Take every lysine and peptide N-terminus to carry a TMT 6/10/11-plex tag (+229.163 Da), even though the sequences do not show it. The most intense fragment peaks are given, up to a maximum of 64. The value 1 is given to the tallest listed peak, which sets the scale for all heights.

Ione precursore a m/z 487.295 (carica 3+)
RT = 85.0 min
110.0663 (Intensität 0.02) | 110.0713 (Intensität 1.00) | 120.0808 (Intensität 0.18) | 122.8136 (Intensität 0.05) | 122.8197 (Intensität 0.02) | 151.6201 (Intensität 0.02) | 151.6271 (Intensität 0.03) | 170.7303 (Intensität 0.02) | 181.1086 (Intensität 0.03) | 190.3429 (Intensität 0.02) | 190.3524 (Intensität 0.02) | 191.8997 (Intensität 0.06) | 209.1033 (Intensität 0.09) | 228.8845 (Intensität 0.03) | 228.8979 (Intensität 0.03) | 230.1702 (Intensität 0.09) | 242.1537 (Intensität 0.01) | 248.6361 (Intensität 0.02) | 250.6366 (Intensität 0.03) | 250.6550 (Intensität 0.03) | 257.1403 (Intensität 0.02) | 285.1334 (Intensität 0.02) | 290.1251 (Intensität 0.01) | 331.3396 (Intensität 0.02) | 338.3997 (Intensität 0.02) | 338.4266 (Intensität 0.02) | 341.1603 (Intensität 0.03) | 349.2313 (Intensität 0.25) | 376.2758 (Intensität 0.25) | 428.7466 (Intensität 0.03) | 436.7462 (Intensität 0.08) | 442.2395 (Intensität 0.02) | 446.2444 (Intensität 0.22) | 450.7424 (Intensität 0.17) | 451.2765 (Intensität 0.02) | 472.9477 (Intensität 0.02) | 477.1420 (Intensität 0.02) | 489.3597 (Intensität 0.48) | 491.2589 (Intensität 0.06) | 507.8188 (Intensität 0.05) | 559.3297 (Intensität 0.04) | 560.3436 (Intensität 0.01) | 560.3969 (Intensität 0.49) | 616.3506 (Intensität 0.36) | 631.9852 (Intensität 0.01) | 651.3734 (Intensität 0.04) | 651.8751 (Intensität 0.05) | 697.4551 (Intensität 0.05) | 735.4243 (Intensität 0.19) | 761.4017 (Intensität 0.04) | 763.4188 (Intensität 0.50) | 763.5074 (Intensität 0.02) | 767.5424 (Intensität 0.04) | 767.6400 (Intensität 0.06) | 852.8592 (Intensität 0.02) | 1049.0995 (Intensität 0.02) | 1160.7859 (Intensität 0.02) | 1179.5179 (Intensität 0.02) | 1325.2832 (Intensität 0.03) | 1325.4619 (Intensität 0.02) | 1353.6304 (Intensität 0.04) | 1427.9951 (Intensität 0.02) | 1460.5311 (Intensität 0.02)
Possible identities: {"TDIGFHALK": "99%"}
Mods: only the fixed ones; Monoisotopic mass: 1458.8600 Da; Explained intensity: 79%; Backbone bonds with an ion: 7 of 8; Protein's organism: Lacticaseibacillus rhamnosus; Neutral mass: 1458.863 Da; Residues whose order the peaks leave open: T1-D2
Peaks accounted for:
Imm-H: 110.07
b5: 763.42
y3: 560.40
y2: 489.36
b4: 616.35
y4^2+: 349.23
y1: 376.28
b2: 446.24
a5: 735.42
Imm-F: 120.08
b6^2+: 450.74
whole tag: 230.17
int. HA: 209.10
y4: 697.46
y7^2+: 507.82
b3: 559.33
int. HA-28: 181.11
y6^2+: 451.28
int. FH: 285.13
int. FH-28: 257.14

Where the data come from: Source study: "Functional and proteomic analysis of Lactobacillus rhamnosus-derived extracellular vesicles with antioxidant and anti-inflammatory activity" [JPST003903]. The sample under study is from Lacticaseibacillus rhamnosus. Sample details: strain: BS-Pro-8 (KCTC 15876BP); material: bacterial vesicles (extracellular vesicles and cell-derived vesicles, pooled); method: TMT 6-plex, nano-LC C18, Orbitrap Exploris 480; tmt channels: extracellular vesicles and cell-derived vesicles. The enzyme used for digestion was trypsin. Fragment ions were generated by HCD.